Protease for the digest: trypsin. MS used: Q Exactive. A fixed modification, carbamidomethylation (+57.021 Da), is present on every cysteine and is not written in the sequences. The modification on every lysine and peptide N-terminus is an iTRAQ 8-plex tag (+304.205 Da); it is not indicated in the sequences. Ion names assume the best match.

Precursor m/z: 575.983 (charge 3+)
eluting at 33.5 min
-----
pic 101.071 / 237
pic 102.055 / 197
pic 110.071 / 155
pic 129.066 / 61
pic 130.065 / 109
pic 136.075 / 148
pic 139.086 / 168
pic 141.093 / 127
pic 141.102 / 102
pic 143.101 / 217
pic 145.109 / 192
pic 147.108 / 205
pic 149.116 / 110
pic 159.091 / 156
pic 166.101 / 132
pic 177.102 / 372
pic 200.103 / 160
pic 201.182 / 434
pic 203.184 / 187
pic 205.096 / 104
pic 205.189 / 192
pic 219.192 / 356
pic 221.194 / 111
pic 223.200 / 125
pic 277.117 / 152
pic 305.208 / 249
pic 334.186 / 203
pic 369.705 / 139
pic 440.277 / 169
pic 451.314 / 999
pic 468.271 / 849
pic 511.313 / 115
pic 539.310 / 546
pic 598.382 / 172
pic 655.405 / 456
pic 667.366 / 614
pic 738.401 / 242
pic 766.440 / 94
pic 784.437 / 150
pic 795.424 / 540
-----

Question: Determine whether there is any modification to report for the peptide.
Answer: No, none.

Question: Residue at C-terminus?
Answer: Lysine, K.

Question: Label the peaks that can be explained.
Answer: {"y_1 +K": 451.314, "y_2 +F": 598.382, "y_3 +G": 655.405, "y_4 +E": 784.437, "b_1 +Y": 468.271, "b_2 +A": 539.310, "b_3 +Q": 667.366, "b_4 +A": 738.401, "b_5 +G": 795.424, "y_4-18": 766.440, "a_1": 440.277, "a_2": 511.313, "internal AG": 129.066, "internal GF-28": 177.102, "internal AQ": 200.103, "internal GF": 205.096, "internal FE": 277.117, "imm Q": 101.071, "imm E": 102.055, "imm Y": 136.075, "tag ion": 305.208}

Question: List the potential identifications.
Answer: YAQAGFEGFK
ID confidence: almost certain
Other possibilities: n/a

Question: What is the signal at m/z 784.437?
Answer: You are looking at y_4 at m/z 784.437, which corresponds to the last 4 residues (EGFK), charge 1+.

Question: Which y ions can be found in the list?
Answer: y1, y2, y3 and y4.

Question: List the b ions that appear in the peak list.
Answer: b1, b2, b3, b4 and b5.